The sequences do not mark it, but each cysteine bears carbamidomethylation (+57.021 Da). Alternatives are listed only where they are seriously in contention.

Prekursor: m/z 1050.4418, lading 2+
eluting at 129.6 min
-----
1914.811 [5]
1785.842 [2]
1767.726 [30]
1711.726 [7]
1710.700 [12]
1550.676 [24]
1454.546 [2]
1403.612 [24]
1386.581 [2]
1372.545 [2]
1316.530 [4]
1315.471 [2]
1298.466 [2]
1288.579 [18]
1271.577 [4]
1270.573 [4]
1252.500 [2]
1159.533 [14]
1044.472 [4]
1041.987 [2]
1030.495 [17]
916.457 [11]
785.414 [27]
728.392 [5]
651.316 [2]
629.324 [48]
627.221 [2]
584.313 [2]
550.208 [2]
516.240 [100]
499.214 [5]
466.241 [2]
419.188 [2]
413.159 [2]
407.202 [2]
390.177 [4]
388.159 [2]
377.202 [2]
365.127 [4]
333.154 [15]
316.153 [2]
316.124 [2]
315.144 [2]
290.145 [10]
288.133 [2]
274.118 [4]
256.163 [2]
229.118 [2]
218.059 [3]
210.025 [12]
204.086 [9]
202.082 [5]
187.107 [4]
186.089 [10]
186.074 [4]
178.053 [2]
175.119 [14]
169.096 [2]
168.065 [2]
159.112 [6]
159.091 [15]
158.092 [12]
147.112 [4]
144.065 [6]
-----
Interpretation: NAFGCFDEENMGVLPEDR (0.99)
Modified residues: only the fixed ones; Formula: C88H130N24O32S2; Theoretical neutral mass: 2098.8724 Da; Explained intensity: 78%; Source protein: Myosin regulatory light chain sqh (sqh, P40423); Species: Drosophila melanogaster; Order not fixed by the main ion series: N1-A2
Marked peaks:
175.12 → y1
290.15 → y2
419.19 → y3
516.24 → y4
629.32 → y5
728.39 → y6
785.41 → y7
916.46 → y8
1030.50 → y9
1159.53 → y10
1288.58 → y11
1403.61 → y12
1550.68 → y13
1710.70 → y14
1767.73 → y15
1914.81 → y16
186.09 → b2
333.15 → b3
390.18 → b4
550.21 → b5
1315.47 → b11
499.21 → y4-NH3
1270.57 → y11-H2O
1386.58 → y12-NH3
315.14 → b3-H2O
1454.55 → b13-NH3
158.09 → a2
218.06 → int. GC
365.13 → int. FGC
1271.58 → y11-H2O iso1

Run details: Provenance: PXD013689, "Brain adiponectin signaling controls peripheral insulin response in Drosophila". Sample source (organism): Drosophila melanogaster. Digestion enzyme: trypsin. The instrument was Q Exactive.